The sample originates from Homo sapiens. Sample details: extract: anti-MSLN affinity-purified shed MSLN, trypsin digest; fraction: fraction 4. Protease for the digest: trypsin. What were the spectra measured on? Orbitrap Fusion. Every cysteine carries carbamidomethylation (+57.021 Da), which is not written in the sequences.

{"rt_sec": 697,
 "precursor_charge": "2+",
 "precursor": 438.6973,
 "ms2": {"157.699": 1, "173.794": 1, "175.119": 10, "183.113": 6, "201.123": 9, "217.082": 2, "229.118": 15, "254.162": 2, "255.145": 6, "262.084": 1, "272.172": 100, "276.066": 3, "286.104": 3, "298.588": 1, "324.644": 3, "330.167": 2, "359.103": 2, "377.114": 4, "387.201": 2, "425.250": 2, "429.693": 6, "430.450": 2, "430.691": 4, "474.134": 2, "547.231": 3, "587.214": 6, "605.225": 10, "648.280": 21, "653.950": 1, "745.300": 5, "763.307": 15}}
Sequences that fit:
#1 EVCESPR 65%
#2 something else 35%
Annotation:
y2: 272.172
y5: 648.280
b2: 229.118
y1: 175.119
b5: 605.225
a2: 201.123
parent-H2O++: 429.693
y2-NH3: 255.145
b5-H2O: 587.214
internal-CES: 377.114
y5++: 324.644
internal-ES: 217.082
y2-H2O: 254.162
internal-CES-H2O: 359.103